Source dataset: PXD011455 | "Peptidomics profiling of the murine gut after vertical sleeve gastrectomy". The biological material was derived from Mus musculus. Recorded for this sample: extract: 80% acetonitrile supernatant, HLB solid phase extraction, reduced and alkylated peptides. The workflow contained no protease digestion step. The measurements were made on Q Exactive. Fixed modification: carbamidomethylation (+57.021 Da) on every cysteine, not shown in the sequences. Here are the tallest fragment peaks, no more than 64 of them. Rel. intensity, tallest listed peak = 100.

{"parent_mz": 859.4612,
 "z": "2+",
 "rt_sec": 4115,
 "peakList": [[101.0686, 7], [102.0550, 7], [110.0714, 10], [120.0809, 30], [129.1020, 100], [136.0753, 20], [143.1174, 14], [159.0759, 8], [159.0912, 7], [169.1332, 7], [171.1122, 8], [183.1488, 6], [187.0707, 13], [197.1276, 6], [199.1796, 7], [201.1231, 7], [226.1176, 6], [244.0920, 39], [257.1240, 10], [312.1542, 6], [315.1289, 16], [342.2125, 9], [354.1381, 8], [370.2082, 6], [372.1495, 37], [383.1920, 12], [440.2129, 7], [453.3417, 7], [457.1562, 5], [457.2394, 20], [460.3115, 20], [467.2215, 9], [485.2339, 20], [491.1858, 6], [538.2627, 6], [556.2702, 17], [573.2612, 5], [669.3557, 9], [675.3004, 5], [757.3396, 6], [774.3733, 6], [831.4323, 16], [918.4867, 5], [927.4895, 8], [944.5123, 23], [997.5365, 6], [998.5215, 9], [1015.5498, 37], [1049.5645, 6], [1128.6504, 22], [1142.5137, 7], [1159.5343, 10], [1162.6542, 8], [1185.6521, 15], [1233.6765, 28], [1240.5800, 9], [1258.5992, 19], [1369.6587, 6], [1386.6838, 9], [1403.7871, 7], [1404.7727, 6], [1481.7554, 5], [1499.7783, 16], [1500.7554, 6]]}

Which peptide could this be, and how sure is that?
#1 DAGAGIALNDNFVKLIS, 0.99

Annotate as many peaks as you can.
imm F (120.0809); internal-GI-CO (143.1174); a(2) (159.0759); internal-GI (171.1122); b(2) (187.0707); y(2)-H2O (201.1231); b(3) (244.0920); internal-AGAG (257.1240); b(4) (315.1289); b(5)-H2O (354.1381); b(5) (372.1495); a(6) (457.2394); y(4) (460.3115); b(6)-H2O (467.2215); b(6) (485.2339); internal-NDNF (491.1858); b(7)-H2O (538.2627); b(7) (556.2702); b(8) (669.3557); y(8)-NH3 (918.4867); y(9) (1049.5645); b(12)-NH3 (1142.5137); b(12) (1159.5343); y(10) (1162.6542); y(11) (1233.6765); b(13)-H2O (1240.5800); b(13) (1258.5992); b(14)-NH3 (1369.6587); b(14) (1386.6838); y(13) (1403.7871); b(15)-H2O (1481.7554); b(15) (1499.7783)

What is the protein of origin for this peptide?
Glyceraldehyde-3-phosphate dehydrogenase (Gapdh, P16858), residues 294 to 310 (shared; other genes: 3).